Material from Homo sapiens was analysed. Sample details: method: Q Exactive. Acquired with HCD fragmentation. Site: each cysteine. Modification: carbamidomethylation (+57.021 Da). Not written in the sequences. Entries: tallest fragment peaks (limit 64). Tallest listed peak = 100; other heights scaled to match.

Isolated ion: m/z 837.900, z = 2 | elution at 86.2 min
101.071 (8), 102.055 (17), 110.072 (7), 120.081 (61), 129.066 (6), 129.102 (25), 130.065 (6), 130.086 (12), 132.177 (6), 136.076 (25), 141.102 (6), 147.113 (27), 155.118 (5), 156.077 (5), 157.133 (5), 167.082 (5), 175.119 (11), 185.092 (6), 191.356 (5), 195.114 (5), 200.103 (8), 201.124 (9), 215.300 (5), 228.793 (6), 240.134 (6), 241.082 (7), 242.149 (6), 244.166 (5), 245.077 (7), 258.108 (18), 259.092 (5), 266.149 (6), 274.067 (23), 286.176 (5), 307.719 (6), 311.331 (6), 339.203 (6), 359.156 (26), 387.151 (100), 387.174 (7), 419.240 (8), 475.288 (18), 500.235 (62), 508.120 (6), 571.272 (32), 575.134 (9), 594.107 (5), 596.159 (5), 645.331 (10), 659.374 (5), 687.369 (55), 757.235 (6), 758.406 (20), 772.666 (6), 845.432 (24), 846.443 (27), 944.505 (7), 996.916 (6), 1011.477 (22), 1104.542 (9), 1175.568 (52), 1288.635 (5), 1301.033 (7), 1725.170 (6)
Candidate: [+43.0058]-DDLIACVSAPDSLQK - 0.99
Intensity explained: 55%
Order taken from the database: D1-D2, P10-D11, S12-Q14
Assignments: 147.113 y1, 475.288 y4, 687.369 y6, 758.406 y7, 845.432 y8, 944.505 y9, 1104.542 y10, 1175.568 y11, 274.067 b2, 387.151 b3, 500.235 b4, 571.272 b5, 129.102 y1-H2O, 130.086 y1-NH3, 359.156 a3, 201.124 internal-SL, 242.149 internal-LQ, 101.071 imm(Q)